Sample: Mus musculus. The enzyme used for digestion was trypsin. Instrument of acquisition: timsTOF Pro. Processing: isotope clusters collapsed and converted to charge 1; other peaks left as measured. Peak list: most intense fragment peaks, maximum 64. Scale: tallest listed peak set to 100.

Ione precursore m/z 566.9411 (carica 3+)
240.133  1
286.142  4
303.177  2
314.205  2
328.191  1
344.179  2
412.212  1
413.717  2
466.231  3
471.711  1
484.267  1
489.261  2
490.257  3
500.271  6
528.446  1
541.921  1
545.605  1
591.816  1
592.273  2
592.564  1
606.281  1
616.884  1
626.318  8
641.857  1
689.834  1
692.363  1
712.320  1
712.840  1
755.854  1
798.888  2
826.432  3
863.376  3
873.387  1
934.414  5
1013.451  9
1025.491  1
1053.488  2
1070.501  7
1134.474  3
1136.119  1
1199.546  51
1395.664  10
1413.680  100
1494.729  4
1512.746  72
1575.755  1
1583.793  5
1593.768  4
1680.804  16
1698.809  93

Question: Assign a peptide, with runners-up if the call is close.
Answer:
* DAVK[hydroxyisobutyryl]EEDSLHWQR - highly likely

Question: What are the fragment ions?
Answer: 1413.680 = y10, 1698.809 = parent, 1512.746 = y11, 1199.546 = y9, 1395.664 = y10-H2O, 626.318 = y4, 1070.501 = y8, 500.271 = b4, 1583.793 = y12, 286.142 = b3, 1494.729 = y11-H2O, 826.432 = y6, 413.717 = y6++, 489.261 = y3, 1053.488 = y8-NH3, 314.205 = int. VK[hydroxyisobutyryl], 303.177 = y2, 873.387 = b7, 471.711 = b8-H2O++

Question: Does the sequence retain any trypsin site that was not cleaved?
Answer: There are none.

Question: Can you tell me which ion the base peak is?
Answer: You are looking at y10 at m/z 1413.680, which corresponds to the last 10 residues (KEEDSLHWQR), charge 1+.

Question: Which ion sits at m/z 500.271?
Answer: For m/z 500.271, the assignment is b4: the first 4 residues (DAVK), charge 1+.